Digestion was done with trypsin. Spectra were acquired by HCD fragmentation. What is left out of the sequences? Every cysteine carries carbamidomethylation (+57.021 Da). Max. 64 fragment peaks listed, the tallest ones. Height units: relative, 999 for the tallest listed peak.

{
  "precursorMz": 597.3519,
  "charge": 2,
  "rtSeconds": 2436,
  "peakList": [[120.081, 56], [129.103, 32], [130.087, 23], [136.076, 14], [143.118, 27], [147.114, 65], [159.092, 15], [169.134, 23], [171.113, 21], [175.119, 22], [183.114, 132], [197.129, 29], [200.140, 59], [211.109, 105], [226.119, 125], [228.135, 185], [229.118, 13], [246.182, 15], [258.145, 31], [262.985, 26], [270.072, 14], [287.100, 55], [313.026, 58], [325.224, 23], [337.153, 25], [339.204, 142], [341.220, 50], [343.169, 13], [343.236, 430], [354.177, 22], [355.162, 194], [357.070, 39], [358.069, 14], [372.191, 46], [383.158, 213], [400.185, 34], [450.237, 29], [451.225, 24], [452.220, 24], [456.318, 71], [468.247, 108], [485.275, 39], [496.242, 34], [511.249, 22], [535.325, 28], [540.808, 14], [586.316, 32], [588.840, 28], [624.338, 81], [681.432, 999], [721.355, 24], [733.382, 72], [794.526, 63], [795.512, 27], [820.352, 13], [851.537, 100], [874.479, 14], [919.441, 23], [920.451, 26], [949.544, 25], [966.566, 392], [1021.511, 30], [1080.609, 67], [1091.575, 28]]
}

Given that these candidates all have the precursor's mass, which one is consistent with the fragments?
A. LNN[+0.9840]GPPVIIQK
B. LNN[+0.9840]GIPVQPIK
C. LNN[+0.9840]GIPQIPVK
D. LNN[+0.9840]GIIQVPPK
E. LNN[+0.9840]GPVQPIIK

Candidate C.

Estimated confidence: 0.99
Annotation:
129.103	y1-H2O
130.087	y1-NH3
143.118	internal GI-CO
147.114	y1
169.134	internal PV-CO
171.113	internal GI
197.129	internal PV
200.140	a2
211.109	b2-NH3
226.119	internal PQ
228.135	b2
246.182	y2
287.100	internal NN[+0.9840]G
325.224	y3-H2O
339.204	internal IPQ
341.220	y6++
343.236	y3
372.191	a4
383.158	b4-NH3
400.185	b4
456.318	y4
496.242	b5-NH3
535.325	internal PQIPV
540.808	y10++
588.840	parent-NH3++
681.432	y6
721.355	b7-NH3
851.537	y8
949.544	y9-NH3
966.566	y9
1080.609	y10